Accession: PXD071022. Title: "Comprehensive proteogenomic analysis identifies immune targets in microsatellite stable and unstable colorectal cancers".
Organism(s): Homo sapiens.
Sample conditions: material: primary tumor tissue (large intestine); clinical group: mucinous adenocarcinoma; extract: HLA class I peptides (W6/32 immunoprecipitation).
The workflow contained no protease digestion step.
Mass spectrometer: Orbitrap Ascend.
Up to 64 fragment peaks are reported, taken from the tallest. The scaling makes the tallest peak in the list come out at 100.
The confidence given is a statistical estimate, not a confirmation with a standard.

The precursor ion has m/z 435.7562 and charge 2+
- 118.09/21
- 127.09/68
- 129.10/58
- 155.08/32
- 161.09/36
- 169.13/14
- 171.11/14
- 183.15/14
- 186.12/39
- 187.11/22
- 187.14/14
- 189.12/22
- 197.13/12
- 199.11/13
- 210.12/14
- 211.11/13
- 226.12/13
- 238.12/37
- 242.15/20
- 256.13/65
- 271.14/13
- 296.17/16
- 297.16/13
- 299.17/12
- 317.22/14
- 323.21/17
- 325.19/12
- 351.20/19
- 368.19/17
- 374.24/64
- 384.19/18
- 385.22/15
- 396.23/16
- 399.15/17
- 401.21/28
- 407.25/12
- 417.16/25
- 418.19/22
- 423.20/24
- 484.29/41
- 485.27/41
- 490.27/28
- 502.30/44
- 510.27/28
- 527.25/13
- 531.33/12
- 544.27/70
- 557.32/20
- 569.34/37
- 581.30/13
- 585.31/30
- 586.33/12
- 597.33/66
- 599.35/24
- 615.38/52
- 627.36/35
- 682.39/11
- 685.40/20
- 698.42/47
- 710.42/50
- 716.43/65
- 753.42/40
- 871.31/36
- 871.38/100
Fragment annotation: [(127.09, "a2"), (256.13, "b3"), (716.43, "y7"), (374.24, "y4"), (615.38, "y6"), (698.42, "y7-H2O"), (502.30, "y5"), (485.27, "y5-NH3"), (238.12, "b3-H2O"), (155.08, "b2"), (189.12, "y2"), (118.09, "y1"), (351.20, "b4-H2O"), (385.22, "QGKA internal"), (171.11, "y2-H2O"), (317.22, "y3"), (407.25, "y8++"), (299.17, "LQG internal"), (682.39, "b7")]
Candidates, best first:
1) GPTLQGKAV [0.99]
PTMs: none
Protein's organism: Homo sapiens
Stretches of unproven order: none